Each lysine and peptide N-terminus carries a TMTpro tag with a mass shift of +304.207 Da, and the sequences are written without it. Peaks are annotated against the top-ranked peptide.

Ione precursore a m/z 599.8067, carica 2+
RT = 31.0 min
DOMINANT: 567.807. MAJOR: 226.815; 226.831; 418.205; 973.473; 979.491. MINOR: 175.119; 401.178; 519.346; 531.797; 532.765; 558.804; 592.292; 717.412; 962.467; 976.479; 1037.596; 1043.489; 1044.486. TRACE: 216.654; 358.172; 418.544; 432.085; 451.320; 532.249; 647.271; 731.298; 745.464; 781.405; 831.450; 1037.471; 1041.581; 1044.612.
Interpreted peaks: 175.119 y1 +R, 418.205 y3 +NE, 519.346 b2 +TL, 781.405 b4 +M(ox)D, 401.178 y3-NH3, 717.412 b4-CH4SO, 831.450 b5-CH4SO, 567.807 prec-CH4SO++
Match: TLM(ox)DNER
ID confidence: high, 90%
Modifications: oxidation on M3 | Calculated monoisotopic mass: 1197.5984 Da | Precursor mass error: +0.3 ppm | Explained intensity: 48% | Cleavages seen: 3 of 6 | Taxon: Bdellovibrio bacteriovorus | Observed mass: 1197.599 Da

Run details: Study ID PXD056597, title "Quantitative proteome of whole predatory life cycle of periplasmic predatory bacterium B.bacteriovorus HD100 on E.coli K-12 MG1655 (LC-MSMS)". The sample was sourced from Bdellovibrio bacteriovorus HD100. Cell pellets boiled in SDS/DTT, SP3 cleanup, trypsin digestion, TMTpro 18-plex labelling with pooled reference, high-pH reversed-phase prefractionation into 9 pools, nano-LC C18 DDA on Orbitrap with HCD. Conditions of this sample: strain: HD100 and K-12 MG1655; material: cell pellet; genotype: wild type; medium: Ca/HEPES buffer. Protease for the digest: trypsin. Instrument: Orbitrap Fusion Lumos.